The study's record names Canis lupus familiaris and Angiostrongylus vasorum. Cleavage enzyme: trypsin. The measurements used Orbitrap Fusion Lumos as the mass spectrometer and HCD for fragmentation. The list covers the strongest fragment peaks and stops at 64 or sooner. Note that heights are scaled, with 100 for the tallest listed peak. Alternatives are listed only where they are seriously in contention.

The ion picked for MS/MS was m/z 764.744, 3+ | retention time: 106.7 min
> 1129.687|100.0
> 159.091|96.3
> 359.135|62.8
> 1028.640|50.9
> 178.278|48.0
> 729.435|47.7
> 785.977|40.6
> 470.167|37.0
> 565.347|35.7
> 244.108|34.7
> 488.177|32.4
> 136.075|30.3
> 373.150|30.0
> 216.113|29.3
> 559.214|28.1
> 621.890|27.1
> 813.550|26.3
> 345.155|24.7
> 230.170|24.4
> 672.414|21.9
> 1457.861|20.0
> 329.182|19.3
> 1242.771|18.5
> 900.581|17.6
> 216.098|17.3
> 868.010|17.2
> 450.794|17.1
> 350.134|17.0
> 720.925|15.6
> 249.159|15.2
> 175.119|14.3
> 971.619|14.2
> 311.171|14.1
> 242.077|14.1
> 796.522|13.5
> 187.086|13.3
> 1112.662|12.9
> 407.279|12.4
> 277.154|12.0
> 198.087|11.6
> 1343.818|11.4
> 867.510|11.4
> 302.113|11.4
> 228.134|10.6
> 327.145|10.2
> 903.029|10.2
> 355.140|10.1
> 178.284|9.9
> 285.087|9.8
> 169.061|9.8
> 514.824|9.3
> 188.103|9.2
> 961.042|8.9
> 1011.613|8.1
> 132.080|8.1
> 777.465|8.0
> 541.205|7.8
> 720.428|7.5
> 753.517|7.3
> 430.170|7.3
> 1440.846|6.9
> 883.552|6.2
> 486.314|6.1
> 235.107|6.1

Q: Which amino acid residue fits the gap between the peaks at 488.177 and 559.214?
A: The separation is 71.037, consistent with alanine (A) at residue mass 71.037.

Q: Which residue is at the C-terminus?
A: It is arginine (R).

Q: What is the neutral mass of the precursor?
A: M = (m/z − 1.00728) × 3 = 2291.210 Da.

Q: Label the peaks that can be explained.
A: [(175.12, "y1+"), (813.55, "y5+"), (407.28, "y5++"), (900.58, "y6+"), (450.79, "y6++"), (971.62, "y7+"), (486.31, "y7++"), (1028.64, "y8+"), (514.82, "y8++"), (1129.69, "y9+"), (565.35, "y9++"), (1242.77, "y10+"), (621.89, "y10++"), (1343.82, "y11+"), (672.41, "y11++"), (1457.86, "y12+"), (729.44, "y12++"), (785.98, "y13++"), (867.51, "y14++"), (903.03, "y15++"), (373.15, "b3+"), (488.18, "b4+"), (559.21, "b5+"), (796.52, "y5-NH3+"), (883.55, "y6-NH3+"), (1011.61, "y8-NH3+"), (1112.66, "y9-NH3+"), (1440.85, "y12-NH3+"), (720.43, "y12-H2O++"), (720.93, "y12-NH3++"), (777.47, "y13-NH3++"), (169.06, "b2-H2O+"), (355.14, "b3-H2O+"), (470.17, "b4-H2O+"), (541.21, "b5-H2O+"), (345.16, "a3+"), (188.10, "NT-CO internal"), (198.09, "NT-H2O internal"), (216.10, "NT internal"), (216.11, "GW-CO internal"), (228.13, "IN internal"), (235.11, "AY internal"), (244.11, "GW internal"), (249.16, "YI-CO internal"), (277.15, "YI internal"), (302.11, "WD internal"), (311.17, "INT-H2O internal"), (329.18, "INT internal"), (350.13, "DAY internal"), (359.14, "GWD internal"), (430.17, "GWDA internal"), (136.08, "imm. Y"), (159.09, "imm. W"), (230.17, "tag ion"), (868.01, "y14++ isotope")]

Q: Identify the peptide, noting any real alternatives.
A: (+42.01)-SGWDAYINTITGASPAIK(+229.16)R, secure, 99%

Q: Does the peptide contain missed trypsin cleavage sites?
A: 1 skipped, after K18.

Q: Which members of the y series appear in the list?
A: y1, y5, y6, y7, y8, y9, y10, y11, y12, y13, y14 and y15.

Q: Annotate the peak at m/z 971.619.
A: The peak at m/z 971.619 belongs to y7+, i.e. the last 7 residues (ASPAIKR), charge 1+.

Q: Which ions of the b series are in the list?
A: b3, b4 and b5.